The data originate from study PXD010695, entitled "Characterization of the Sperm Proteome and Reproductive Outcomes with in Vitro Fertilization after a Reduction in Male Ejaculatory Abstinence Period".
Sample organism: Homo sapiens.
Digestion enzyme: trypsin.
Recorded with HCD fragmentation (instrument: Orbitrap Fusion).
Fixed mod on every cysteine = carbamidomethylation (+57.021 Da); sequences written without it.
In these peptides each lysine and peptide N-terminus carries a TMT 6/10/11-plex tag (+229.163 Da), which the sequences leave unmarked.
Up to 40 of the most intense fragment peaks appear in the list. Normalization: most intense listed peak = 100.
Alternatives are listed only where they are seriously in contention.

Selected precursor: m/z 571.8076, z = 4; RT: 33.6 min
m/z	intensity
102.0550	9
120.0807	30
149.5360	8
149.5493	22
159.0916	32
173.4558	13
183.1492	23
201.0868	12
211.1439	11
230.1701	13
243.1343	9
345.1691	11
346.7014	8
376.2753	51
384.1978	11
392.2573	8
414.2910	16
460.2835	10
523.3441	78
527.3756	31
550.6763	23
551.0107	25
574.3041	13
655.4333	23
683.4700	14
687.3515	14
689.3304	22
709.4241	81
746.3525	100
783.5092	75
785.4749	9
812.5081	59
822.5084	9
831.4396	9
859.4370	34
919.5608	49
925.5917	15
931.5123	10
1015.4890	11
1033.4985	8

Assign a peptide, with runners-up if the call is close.
1. ESQDGLSSFGQPLWFK | 0.99

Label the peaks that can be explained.
376.2753: y1, 523.3441: y2, 709.4241: y3, 822.5084: y4, 919.5608: y5, 460.2835: y5^2+, 574.3041: b3, 689.3304: b4, 746.3525: b5, 859.4370: b6, 1033.4985: b8, 346.7014: y3-17^2+, 1015.4890: b8-18, 831.4396: a6, 183.1492: PL-28 internal, 211.1439: PL internal, 102.0550: immonium E, 120.0807: immonium F, 159.0916: immonium W, 230.1701: whole tag

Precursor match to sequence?
m/z calculated: 571.8058. Resulting error: +3.1 ppm.